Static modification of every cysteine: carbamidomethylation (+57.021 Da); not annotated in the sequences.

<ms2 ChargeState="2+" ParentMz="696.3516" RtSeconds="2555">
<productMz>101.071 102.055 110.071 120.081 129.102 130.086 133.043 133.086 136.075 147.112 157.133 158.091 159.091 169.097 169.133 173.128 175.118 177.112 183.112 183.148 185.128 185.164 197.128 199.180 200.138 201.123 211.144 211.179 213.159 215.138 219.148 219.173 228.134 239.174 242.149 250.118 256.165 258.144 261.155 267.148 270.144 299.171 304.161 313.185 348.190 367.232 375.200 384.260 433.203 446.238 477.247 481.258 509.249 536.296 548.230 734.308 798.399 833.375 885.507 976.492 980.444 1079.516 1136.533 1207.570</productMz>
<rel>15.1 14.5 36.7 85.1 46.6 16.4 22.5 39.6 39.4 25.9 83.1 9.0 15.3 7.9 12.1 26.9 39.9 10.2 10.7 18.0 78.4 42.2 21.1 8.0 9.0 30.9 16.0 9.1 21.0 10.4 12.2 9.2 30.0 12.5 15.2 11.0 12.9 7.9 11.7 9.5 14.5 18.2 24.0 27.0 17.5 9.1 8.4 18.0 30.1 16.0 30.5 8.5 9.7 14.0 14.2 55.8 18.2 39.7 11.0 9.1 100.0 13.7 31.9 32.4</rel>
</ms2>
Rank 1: ALAGVFVWDEER
Confidence: 0.99
Monoisotopic mass: 1390.6881 Da; Share of listed intensity explained: 50%; Bond coverage: 10 of 11; Protein's organism: Homo sapiens; Neutral mass: 1390.689 Da
Fragment matches: y7 (980.444) | immonium F (120.081) | a2 (157.133) | b2 (185.128) | y5 (734.308) | y1 (175.118) | y6 (833.375) | y10 (1207.570) | y9 (1136.533) | y3 (433.203) | AGV internal (228.134) | b4 (313.185) | y2 (304.161) | immonium W (159.091) | LAG internal (242.149) | immonium E (102.055) | y4 (548.230) | y8 (1079.516) | b3 (256.165) | y1-NH3 (158.091) | AGVF internal (375.200)

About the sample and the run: The sample was prepared from Homo sapiens. Recorded for this sample: run type: fraction series; strain: MHCC97H; material: cells; health: hepatocellular carcinoma; method: Q Exactive, data-dependent LC-MS/MS. Dissociation method: HCD.